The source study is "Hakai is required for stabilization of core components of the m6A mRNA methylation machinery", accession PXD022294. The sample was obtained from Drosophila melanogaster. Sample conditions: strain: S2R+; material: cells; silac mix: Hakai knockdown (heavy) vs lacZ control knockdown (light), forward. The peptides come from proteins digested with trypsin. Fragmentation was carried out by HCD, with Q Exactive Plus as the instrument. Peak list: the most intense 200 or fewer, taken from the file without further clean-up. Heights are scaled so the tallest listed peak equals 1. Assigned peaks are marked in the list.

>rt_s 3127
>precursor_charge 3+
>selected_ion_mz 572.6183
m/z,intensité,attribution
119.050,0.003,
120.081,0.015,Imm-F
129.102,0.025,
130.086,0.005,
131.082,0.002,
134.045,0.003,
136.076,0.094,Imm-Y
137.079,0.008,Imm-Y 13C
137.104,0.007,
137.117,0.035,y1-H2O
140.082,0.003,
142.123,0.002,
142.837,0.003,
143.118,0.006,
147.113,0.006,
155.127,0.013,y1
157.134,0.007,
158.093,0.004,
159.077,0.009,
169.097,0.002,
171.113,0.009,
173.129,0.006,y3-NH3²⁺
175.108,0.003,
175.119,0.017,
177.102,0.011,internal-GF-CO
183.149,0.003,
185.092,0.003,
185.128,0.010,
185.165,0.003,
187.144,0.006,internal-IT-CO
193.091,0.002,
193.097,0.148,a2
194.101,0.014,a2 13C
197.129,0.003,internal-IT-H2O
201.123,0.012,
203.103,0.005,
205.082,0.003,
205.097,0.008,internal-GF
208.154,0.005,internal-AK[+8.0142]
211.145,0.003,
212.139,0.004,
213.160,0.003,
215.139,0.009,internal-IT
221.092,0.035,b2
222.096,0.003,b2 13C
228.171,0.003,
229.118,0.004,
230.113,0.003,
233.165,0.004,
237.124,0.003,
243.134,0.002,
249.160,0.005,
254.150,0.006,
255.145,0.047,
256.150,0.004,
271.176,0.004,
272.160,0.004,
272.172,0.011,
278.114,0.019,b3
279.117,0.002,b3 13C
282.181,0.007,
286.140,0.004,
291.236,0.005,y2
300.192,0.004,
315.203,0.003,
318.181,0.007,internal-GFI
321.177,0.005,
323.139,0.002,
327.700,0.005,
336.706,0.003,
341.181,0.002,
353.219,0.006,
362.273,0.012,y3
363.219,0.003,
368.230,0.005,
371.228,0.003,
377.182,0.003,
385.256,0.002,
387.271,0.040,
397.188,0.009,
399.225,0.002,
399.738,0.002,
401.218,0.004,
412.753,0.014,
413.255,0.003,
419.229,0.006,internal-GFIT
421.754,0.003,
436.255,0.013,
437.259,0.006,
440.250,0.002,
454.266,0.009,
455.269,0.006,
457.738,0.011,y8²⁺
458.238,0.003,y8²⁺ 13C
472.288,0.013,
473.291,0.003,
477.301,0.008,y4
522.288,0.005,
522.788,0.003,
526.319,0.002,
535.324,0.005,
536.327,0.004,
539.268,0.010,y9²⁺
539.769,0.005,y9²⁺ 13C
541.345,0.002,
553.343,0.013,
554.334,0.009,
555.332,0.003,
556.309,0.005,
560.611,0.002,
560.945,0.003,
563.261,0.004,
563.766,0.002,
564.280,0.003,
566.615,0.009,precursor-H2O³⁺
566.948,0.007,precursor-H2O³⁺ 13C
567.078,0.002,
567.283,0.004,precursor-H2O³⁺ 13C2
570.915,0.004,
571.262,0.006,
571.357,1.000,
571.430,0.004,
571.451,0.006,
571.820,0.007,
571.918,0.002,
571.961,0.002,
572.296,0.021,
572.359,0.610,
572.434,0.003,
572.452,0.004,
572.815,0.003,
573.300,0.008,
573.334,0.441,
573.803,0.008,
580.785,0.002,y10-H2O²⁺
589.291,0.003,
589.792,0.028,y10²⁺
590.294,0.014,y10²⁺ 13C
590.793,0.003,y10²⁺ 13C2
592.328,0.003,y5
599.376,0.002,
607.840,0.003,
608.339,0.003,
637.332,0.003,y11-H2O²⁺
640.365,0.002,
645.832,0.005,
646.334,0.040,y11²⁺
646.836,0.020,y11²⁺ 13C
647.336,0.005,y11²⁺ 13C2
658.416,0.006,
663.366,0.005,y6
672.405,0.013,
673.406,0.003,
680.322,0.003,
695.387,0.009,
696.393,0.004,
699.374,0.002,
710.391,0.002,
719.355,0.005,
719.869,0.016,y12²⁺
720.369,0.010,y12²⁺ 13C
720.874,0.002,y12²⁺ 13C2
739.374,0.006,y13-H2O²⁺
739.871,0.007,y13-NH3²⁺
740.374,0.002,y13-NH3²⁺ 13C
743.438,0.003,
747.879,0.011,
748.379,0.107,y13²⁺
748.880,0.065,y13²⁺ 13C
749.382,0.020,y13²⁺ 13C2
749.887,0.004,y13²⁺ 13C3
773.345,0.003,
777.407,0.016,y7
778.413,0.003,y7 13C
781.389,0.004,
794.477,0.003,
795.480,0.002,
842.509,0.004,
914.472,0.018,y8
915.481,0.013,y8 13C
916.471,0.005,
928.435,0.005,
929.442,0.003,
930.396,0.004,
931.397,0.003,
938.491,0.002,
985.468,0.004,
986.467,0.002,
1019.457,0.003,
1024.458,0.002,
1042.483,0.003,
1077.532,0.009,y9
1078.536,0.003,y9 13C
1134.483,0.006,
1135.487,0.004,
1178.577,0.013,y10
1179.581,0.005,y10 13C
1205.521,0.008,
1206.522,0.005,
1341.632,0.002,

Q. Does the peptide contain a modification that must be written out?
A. Yes, the following: a heavy SILAC label on K14 and a heavy SILAC label on K15.

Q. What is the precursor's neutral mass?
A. 1714.833 Da, calculated as (m/z − 1.00728) × 3.

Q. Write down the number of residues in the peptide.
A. Residue count: 15.

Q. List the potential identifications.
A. GYGFITYHNADDAK[+8.0142]K[+8.0142]
Posterior probability: 0.99
Other candidates: none

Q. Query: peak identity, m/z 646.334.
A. m/z 646.334 = y11²⁺; the last 11 residues (ITYHNADDAKK), charge 2+.

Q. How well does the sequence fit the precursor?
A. The computed m/z is 572.6168; the error is therefore +2.6 ppm.

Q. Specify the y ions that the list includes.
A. y1, y2, y3, y4, y5, y6, y7, y8, y9, y10, y11, y12 and y13.

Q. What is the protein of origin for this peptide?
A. Caper, isoform A (Caper, Q9VM49), residues 377 to 391.